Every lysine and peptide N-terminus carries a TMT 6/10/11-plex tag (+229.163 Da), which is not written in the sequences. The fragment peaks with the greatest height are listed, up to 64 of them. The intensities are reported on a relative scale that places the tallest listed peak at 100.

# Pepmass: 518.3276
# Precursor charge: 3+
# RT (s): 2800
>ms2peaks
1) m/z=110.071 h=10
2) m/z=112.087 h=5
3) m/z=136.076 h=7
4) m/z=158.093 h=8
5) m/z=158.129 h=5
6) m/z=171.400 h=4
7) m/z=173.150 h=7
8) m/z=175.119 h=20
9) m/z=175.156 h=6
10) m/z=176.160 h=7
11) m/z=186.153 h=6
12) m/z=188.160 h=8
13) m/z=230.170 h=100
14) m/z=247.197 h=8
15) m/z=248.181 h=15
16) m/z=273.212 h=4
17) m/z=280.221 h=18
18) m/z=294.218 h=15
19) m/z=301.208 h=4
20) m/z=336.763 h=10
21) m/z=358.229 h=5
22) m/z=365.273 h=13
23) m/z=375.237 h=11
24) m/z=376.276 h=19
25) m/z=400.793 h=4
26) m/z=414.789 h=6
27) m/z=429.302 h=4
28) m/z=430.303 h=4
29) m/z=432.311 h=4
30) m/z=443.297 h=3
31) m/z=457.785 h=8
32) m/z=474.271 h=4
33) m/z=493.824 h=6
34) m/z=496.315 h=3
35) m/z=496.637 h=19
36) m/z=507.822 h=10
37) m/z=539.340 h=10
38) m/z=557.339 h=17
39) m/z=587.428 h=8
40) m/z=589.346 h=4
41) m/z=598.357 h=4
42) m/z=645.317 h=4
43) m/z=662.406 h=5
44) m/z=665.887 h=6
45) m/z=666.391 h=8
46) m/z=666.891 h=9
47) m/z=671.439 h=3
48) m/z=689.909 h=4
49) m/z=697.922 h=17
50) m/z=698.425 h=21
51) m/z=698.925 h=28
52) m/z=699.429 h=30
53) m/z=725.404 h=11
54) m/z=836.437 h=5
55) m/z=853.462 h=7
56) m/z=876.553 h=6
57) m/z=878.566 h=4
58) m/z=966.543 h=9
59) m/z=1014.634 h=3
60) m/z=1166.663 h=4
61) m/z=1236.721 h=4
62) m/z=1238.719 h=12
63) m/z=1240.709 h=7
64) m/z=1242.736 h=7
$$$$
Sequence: KIQGEYK
P(correct): 99%
Modified residues: only the fixed ones
Chemical formula: C63[13C]12H124N13[15N]3O18
Precursor error: +1.1 ppm
Share of listed intensity explained: 33%
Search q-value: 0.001
Neutral mass: 1551.961 Da
Ions assigned:
m/z 136.076: Y immonium
m/z 230.170: intact tag
m/z 294.218: b1++
m/z 376.276: y1
m/z 414.789: b3++
m/z 443.297: b4++
m/z 507.822: b5++
m/z 539.340: y2
m/z 587.428: b1
m/z 725.404: y4
m/z 836.437: y5-NH3
m/z 853.462: y5
m/z 966.543: y6
m/z 1014.634: b5

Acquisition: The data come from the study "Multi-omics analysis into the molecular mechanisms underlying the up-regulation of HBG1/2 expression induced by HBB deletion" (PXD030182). Sample: Homo sapiens. FASP trypsin digestion, 6-plex TMT labelling, HPLC peptide fractionation, TiO2 phosphopeptide enrichment; nano-LC (EASY-nLC 1000) C18 gradient with formic acid/acetonitrile, Orbitrap Exploris 480, DDA top-15 HCD. Experimental condition: strain: HUDEP2; material: cells; mixed conditions: wild type and HBB knockout. The proteins underwent trypsin digestion. Precursor fragmentation: HCD.